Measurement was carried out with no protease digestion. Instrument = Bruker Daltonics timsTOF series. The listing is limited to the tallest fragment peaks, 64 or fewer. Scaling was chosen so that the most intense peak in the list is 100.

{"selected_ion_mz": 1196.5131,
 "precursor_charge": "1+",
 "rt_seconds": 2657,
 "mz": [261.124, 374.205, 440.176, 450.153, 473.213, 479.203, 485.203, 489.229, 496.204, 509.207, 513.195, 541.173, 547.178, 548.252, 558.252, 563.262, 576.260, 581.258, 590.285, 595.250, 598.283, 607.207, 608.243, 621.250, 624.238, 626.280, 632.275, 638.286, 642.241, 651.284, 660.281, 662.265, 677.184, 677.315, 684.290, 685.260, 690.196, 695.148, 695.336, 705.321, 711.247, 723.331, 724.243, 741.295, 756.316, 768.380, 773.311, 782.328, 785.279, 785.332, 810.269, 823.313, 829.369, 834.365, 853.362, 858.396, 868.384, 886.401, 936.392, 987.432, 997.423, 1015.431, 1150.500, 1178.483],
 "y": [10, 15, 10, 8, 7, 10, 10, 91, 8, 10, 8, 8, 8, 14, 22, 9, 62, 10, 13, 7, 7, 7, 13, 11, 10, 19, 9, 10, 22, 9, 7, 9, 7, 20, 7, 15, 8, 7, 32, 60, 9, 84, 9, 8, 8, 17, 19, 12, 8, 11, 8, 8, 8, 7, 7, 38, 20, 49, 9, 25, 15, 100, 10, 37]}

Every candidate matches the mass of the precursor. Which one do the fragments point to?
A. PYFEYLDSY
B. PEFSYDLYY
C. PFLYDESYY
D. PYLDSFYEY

The peptide is PYLDSFYEY (D).

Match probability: 99%
Peaks accounted for: 261.124: b2, 374.205: b3, 440.176: internal FYE, 479.203: internal YLDS, 489.229: b4, 513.195: internal DSFY, 558.252: b5-H2O, 576.260: b5, 621.250: y4, 695.336: a6, 705.321: b6-H2O, 723.331: b6, 823.313: y6, 858.396: a7, 868.384: b7-H2O, 886.401: b7, 936.392: y7, 987.432: a8, 997.423: b8-H2O, 1015.431: b8, 1178.483: precursor-H2O